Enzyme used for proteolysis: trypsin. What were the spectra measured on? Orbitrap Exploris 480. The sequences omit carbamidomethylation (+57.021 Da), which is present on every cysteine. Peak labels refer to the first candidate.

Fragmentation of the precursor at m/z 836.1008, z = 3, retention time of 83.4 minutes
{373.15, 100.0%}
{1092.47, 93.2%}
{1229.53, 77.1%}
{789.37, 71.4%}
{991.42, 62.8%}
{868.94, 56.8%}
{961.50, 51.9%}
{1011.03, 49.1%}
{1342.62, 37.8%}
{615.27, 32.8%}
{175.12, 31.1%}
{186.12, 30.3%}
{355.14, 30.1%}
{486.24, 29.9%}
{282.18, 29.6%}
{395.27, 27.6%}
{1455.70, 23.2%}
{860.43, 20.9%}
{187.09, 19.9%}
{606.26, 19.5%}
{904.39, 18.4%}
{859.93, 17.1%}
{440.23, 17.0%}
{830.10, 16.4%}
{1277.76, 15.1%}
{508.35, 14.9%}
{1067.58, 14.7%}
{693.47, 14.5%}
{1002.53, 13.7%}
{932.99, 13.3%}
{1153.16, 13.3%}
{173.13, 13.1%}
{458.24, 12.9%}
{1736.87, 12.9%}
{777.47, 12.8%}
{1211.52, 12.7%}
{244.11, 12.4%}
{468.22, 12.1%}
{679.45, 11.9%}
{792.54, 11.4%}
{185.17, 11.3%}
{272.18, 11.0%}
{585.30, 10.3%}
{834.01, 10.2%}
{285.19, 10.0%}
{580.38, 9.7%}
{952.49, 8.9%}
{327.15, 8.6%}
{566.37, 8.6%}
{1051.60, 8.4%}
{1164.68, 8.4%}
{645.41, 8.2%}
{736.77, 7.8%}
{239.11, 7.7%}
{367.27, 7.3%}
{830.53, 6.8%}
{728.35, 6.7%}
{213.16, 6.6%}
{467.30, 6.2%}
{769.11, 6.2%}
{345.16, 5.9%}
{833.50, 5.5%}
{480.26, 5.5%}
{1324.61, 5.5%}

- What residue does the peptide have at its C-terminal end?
  Arginine [R].

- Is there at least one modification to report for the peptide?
  No modifications to list.

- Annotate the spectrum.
  175.12  y1
789.37  y7
904.39  y8
991.42  y9
1092.47  y10
1229.53  y11
615.27  y11++
1342.62  y12
1455.70  y13
728.35  y13++
1736.87  y16
868.94  y16++
932.99  y17++
961.50  y18++
1011.03  y19++
1067.58  y20++
373.15  b3
486.24  b4
585.30  b5
1051.60  b10
1164.68  b11
1277.76  b12
1211.52  y11-H2O
606.26  y11-H2O++
1324.61  y12-H2O
859.93  y16-H2O++
860.43  y16-NH3++
952.49  y18-H2O++
1002.53  y19-NH3++
355.14  b3-H2O
468.22  b4-H2O
345.16  a3
458.24  a4
830.10  precursor-H2O+++
185.17  IV-CO internal
186.12  GK internal
213.16  IV internal
239.11  HT internal
244.11  GW internal
282.18  PAI internal
285.19  VGK internal
395.27  PAIL internal
508.35  PAILL internal
645.41  PAILLH internal

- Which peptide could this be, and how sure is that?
  EGWIVGKPAILLHTSDGGANWER
Conf.: 99%
Also possible: none

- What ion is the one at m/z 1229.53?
  Peak at m/z 1229.53, assigned y11: the last 11 residues (HTSDGGANWER), charge 1+.

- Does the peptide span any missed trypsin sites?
  Missed cleavages: none.

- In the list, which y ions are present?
  y1, y7, y8, y9, y10, y11, y12, y13, y16, y17, y18, y19 and y20.

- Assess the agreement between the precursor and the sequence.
  Since the calculated m/z is 836.0994, the error works out to +1.6 ppm.